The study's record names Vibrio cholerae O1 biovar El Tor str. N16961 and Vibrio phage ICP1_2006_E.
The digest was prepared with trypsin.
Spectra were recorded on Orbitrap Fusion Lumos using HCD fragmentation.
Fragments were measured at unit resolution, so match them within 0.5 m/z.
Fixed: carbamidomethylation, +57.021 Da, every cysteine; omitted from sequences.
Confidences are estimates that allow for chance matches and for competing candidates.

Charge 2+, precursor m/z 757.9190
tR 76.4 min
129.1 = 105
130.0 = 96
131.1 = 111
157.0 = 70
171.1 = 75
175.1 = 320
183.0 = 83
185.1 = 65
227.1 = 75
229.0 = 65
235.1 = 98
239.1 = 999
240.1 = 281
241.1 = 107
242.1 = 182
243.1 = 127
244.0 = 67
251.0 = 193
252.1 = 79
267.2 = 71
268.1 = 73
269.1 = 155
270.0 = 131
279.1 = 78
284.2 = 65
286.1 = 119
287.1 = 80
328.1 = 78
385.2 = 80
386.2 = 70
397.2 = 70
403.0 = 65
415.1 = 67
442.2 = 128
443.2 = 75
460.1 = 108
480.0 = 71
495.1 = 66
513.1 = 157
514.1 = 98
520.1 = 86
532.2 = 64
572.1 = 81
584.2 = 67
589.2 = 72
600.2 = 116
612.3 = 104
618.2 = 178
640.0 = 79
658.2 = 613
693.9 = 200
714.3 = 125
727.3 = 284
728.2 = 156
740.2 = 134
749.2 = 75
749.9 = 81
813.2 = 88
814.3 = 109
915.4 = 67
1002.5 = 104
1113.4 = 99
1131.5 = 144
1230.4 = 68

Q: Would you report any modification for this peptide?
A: None to report.

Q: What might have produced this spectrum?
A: ERVESVLIEGVER
Certainty: 0.99
Could also be: n/a

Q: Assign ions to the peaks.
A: y(1)-H2O = 157.0, y(1) = 175.1, b(2)-H2O = 268.1, b(2)-NH3 = 269.1, b(2) = 286.1, b(3) = 385.2, y(3) = 403.0, y(4)-H2O = 442.2, y(4) = 460.1, b(5)-NH3 = 584.2, y(5) = 589.2, b(7) = 813.2, y(10)-NH3 = 1113.4

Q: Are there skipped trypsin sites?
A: Cleavage was missed after R2, for a total of 1.

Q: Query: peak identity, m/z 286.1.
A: At m/z 286.1: b(2), corresponding to the first 2 residues (ER), charge 1+.

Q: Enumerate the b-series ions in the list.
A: b2, b3 and b7.

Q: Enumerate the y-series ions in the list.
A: y1, y3, y4 and y5.